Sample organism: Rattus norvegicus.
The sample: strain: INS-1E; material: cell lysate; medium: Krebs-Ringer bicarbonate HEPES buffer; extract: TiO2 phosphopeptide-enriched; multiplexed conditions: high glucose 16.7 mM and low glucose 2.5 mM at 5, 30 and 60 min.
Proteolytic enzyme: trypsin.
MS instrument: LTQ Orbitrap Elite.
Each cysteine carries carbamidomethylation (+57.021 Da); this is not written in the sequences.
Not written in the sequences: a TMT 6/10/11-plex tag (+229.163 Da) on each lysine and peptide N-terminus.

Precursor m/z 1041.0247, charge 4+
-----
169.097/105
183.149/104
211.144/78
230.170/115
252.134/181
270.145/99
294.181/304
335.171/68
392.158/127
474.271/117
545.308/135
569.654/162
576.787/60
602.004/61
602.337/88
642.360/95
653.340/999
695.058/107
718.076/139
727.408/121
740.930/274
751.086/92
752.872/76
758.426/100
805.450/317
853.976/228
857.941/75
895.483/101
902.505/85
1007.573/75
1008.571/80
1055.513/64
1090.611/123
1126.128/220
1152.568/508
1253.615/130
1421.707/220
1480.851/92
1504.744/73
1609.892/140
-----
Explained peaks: 169.097 internal PA | 183.149 internal PL-CO | 211.144 internal PL | 230.170 intact tag | 252.134 internal PAT-H2O | 270.145 internal PAT | 392.158 internal PLT[Phospho] | 569.654 b11^3 | 576.787 y10^2 | 602.004 b12^3 | 602.337 internal KDE | 653.340 y5 | 740.930 b9^2 | 752.872 y14-H3PO4^2 | 758.426 b5 | 805.450 b10^2 | 853.976 b11^2 | 857.941 y16-H3PO4^2 | 895.483 b6 | 902.505 b12^2 | 1007.573 b14^2 | 1008.571 b7 | 1055.513 y9 | 1090.611 b16-H3PO4^2 | 1126.128 b17-H3PO4^2 | 1152.568 y10 | 1253.615 y11 | 1421.707 y13 | 1480.851 b9 | 1504.744 y14-H3PO4 | 1609.892 b10
Best hit: ESQLAHIKDEPPPLS[Phospho]PAPLT[Phospho]PATPSSLDPFFSR (confident)
Molecular formula: C177[13C]8H290N42[15N]2O60P2; Error: +0.4 ppm; Bonds covered: 13 of 32; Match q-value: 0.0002